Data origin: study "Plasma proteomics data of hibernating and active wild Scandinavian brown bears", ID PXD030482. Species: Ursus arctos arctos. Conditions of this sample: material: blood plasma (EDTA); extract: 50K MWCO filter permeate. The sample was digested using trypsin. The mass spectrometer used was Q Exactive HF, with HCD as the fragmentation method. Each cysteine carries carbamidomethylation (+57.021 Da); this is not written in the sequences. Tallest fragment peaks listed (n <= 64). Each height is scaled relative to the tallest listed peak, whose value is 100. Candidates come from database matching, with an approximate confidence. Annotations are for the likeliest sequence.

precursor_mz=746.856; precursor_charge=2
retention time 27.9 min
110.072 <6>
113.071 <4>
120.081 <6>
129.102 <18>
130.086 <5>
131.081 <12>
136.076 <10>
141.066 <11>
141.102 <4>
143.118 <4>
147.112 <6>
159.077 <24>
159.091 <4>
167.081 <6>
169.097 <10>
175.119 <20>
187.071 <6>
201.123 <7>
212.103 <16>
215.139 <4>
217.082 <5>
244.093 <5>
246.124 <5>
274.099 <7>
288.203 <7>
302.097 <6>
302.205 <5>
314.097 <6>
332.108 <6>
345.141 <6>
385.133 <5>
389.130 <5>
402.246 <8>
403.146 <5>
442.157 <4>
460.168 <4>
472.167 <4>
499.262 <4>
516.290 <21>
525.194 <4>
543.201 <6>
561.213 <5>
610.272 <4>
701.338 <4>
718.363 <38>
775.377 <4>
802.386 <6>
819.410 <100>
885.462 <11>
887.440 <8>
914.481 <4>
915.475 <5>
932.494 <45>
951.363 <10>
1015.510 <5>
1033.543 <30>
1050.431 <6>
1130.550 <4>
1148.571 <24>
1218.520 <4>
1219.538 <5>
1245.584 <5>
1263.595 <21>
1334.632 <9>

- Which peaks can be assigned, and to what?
  175.119 (y1 +R); 288.203 (y2 +L); 402.246 (y3 +N); 516.290 (y4 +N); 718.363 (y5 +W(ox)); 819.410 (y6 +T); 932.494 (y7 +L); 1033.543 (y8 +T); 1148.571 (y9 +D); 1263.595 (y10 +D); 1334.632 (y11 +A); 159.077 (b2 +AS); 345.141 (b4 +AD); 460.168 (b5 +D); 561.213 (b6 +T); 499.262 (y4-NH3); 701.338 (y5-NH3); 802.386 (y6-NH3); 914.481 (y7-H2O); 915.475 (y7-NH3); 1130.550 (y9-H2O); 1245.584 (y10-H2O); 141.066 (b2-H2O); 212.103 (b3-H2O); 442.157 (b5-H2O); 543.201 (b6-H2O); 131.081 (a2); 187.071 (int AD); 215.139 (int TL); 217.082 (int DT); 302.097 (int ADD); 314.097 (int DDT-H2O); 332.108 (int DDT); 389.130 (int SADD); 403.146 (int ADDT); 159.091 (imm. W)

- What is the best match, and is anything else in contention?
  ASADDTLTW(ox)NNLR (90%)

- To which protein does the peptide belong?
  Serotransferrin (TF, A0A452RUE7, Ursus americanus), residues 460 to 472 (other genes whose proteins hold it: 2).

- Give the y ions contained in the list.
  y1, y2, y3, y4, y5, y6, y7, y8, y9, y10 and y11.

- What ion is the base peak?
  Peak at m/z 819.410, assigned y6: the last 6 residues (TWNNLR), charge 1+.

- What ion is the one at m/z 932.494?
  The ion y7 gives the peak at m/z 932.494; it corresponds to the last 7 residues (LTWNNLR), charge 1+.